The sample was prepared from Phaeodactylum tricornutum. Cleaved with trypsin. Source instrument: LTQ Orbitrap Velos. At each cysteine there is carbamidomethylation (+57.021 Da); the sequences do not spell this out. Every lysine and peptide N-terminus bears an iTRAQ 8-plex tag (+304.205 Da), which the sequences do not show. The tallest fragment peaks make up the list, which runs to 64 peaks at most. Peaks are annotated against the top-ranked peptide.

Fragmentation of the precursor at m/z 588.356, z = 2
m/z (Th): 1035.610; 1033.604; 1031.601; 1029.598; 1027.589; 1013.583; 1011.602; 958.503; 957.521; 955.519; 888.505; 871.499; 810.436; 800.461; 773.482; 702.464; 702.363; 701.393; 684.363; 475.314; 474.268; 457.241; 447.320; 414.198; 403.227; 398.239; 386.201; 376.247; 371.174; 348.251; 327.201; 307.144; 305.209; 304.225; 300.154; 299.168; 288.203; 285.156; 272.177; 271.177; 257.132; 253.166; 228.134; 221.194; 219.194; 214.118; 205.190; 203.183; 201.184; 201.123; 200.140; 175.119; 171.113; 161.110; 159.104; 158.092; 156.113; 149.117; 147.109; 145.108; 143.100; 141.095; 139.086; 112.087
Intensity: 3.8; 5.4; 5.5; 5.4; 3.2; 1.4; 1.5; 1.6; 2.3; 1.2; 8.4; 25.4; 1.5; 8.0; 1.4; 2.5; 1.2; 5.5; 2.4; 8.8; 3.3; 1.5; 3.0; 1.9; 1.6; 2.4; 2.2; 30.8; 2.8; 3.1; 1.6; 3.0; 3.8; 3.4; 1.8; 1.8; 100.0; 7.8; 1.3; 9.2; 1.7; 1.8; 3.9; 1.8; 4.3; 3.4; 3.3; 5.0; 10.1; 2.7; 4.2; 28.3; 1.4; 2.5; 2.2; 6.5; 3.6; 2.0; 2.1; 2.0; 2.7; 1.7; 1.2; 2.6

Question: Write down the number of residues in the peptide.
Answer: 8 amino acid residues.

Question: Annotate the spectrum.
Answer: 175.119 y1; 288.203 y2; 403.227 y3; 474.268 y4; 701.393 y6; 800.461 y7; 376.247 b1; 475.314 b2; 773.482 b5; 888.505 b6; 158.092 y1-NH3; 271.177 y2-NH3; 386.201 y3-NH3; 457.241 y4-NH3; 684.363 y6-NH3; 348.251 a1; 447.320 a2; 200.140 int(NI-CO); 214.118 int(VN); 228.134 int(NI); 300.154 int(IAD); 327.201 int(VNI); 398.239 int(VNIA); 414.198 int(NIAD); 112.087 R-NH3 immonium

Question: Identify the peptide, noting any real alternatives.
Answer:
1) AVNIADLR (confidence 99%)

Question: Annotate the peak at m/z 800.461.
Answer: Ion y7 is the peak at m/z 800.461: the last 7 residues (VNIADLR), charge 1+.